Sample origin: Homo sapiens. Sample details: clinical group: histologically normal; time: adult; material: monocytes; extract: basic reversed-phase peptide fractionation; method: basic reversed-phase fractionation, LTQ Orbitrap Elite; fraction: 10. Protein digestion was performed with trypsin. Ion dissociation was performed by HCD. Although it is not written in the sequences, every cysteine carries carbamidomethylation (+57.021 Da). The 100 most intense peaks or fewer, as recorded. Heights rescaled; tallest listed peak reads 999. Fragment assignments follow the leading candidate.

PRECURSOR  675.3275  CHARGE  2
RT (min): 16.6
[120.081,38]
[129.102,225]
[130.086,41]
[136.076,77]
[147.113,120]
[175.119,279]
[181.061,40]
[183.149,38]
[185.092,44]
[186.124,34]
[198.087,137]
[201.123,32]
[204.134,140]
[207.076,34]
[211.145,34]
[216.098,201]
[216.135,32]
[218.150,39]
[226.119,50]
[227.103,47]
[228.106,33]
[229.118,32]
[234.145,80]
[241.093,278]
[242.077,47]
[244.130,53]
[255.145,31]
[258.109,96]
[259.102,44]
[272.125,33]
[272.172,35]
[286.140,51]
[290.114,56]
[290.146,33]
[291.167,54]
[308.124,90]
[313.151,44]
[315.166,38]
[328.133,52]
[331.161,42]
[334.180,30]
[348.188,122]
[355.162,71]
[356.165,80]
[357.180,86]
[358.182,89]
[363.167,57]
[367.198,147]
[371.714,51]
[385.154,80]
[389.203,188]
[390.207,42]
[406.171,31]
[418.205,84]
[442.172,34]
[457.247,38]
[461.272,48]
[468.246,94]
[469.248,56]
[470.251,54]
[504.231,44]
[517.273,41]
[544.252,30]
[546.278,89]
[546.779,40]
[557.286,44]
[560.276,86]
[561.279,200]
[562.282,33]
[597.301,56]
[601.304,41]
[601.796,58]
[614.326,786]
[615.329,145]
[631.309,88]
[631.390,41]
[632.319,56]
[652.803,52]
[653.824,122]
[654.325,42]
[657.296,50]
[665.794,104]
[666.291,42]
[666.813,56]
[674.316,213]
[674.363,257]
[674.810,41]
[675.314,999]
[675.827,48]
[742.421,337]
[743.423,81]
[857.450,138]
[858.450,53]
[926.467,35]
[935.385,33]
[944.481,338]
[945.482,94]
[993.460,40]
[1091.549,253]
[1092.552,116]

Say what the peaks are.
y1 +R 175.12
y2 +D 290.15
y3 +Q 418.21
y4 +V 517.27
y5 +P 614.33
y6 +K 742.42
y6²⁺ 371.71
y7 +D 857.45
y8 +S 944.48
y9 +F 1091.55
y9²⁺ 546.28
b2 +(+43.01)-SQ 259.10
b3 +F 406.17
y5-NH3 597.30
y8-H2O 926.47
y10-H2O²⁺ 601.30
y10-NH3²⁺ 601.80
b2-H2O 241.09
b2-NH3 242.08
prec-NH3²⁺ 666.81
int(DK-CO) 216.14
int(DK) 244.13
int(SDK-H2O) 313.15
int(SDK) 331.16
int(QFS) 363.17
imm(F) 120.08
y9²⁺+i 546.78
y5+i 615.33
y6+i 743.42
y7+i 858.45
y8+i 945.48
y9+i 1092.55

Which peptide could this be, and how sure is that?
(+43.01)-SQFSDKPVQDR
P(correct): 99%

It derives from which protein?
Chitinase domain-containing protein 1 (CHID1, Q9BWS9), residues 38 to 48.

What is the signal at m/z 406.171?
At m/z 406.171 the ion is b3, which denotes the first 3 residues (SQF), charge 1+.

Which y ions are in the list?
y1, y2, y3, y4, y5, y6, y7, y8 and y9.

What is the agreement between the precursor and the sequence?
Calculation gives m/z 675.3258, hence an error of +2.4 ppm.